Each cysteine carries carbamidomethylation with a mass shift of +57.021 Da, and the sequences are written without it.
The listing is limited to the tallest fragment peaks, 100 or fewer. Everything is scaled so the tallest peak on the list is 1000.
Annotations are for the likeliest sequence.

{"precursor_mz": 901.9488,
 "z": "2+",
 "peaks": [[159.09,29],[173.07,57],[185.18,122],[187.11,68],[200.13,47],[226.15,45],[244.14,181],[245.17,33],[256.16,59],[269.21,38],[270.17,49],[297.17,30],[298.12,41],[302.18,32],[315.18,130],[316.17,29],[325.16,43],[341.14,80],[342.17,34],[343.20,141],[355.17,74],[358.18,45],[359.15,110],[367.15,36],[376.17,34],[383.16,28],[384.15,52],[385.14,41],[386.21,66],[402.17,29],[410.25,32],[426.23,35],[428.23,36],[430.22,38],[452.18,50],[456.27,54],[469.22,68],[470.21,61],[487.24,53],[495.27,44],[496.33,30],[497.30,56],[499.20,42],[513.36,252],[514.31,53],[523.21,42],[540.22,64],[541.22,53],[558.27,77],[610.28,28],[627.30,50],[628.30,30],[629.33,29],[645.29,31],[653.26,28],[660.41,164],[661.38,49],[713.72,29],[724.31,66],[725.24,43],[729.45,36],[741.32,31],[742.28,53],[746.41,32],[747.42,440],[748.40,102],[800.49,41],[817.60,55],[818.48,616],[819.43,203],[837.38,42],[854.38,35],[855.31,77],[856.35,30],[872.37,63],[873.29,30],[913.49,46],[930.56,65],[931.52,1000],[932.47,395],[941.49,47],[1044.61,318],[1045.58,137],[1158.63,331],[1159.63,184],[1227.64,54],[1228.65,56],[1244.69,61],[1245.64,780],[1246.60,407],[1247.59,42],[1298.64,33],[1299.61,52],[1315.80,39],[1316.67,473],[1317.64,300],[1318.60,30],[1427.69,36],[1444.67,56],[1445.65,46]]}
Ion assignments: y_1 at 185.18, y_2 at 256.16, y_3 at 343.20, y_4 at 456.27, y_5 at 513.36, y_6 at 660.41, y_7 at 747.42, y_8 at 818.48, y_9 at 931.52, y_10 at 1044.61, y_11 at 1158.63, y_12 at 1245.64, y_13 at 1316.67, b_2 at 173.07, b_3 at 244.14, b_4 at 359.15, b_5 at 487.24, b_6 at 558.27, b_7 at 645.29, b_9 at 872.37, y_3-H2O at 325.16, y_5-H2O at 495.27, y_7-H2O at 729.45, y_8-H2O at 800.49, y_9-H2O at 913.49, y_12-H2O at 1227.64, y_12-NH3 at 1228.65, y_13-H2O at 1298.64, b_3-H2O at 226.15, b_4-H2O at 341.14, b_5-H2O at 469.22, b_6-H2O at 540.22, b_7-H2O at 627.30, b_8-H2O at 741.32, b_8-NH3 at 742.28, b_9-H2O at 854.38, b_9-NH3 at 855.31, y_5 M+1 at 514.31, y_6 M+1 at 661.38, y_7 M+1 at 748.40, y_8 M+1 at 819.43, b_9-NH3 M+1 at 856.35, b_9 M+1 at 873.29, y_9 M+1 at 932.47, y_10 M+1 at 1045.58, y_11 M+1 at 1159.63, y_12 M+1 at 1246.60, y_13 M+1 at 1317.64
Putative peptide: GDADQASNILASFGLSAR[Label:13C(6)15N(4)]
Posterior probability: 0.99
Precursor mass error: -0.2 ppm
From protein: Matrin-3 (MATR3, P43243)
Location: 103-120
Taxon: Homo sapiens
Neutral mass: 1801.883 Da

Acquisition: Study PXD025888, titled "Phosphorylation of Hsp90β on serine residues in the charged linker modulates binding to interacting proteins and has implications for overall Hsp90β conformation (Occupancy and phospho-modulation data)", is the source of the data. This sample is of Homo sapiens origin. Mass spectrometer used: Orbitrap Fusion. Fragment masses are of low resolution, good to about 0.5 m/z.